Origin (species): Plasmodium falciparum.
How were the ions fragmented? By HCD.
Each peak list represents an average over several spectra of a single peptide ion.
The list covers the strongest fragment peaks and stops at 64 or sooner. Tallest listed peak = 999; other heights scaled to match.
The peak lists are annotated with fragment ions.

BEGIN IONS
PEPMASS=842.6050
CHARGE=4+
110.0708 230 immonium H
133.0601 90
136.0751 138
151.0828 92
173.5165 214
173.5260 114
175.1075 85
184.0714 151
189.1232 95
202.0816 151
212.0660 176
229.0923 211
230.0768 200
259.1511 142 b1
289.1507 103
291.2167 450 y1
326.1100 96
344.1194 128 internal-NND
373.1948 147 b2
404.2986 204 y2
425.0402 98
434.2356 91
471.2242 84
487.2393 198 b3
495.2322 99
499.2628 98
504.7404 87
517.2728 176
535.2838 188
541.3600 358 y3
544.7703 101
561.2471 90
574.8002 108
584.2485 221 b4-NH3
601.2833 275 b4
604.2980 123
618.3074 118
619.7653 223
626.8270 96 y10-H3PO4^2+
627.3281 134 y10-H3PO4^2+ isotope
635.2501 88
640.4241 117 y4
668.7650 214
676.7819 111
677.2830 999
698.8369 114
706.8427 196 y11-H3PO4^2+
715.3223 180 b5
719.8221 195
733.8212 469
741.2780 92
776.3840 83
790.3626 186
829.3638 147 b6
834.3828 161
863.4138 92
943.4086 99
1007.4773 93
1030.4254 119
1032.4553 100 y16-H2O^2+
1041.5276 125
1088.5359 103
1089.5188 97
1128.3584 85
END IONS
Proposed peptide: [iTRAQ4plex]-NNNNNNDNNNDNDNIC[Carbamidomethyl]S[Phospho]NSNNNVHIK[iTRAQ4plex]
P(correct): 70%
Runners-up: [iTRAQ4plex]-NNNNNNDNNNDNDNIC[Carbamidomethyl]SNS[Phospho]NNNVHIK[iTRAQ4plex], probability 25%
The fragments leave the site open.
Protein: Putative E3 ubiquitin-protein ligase protein PFF1365c (PFF1365c, C6KTB7) | Protein positions: 7199-7224 | Species: Plasmodium falciparum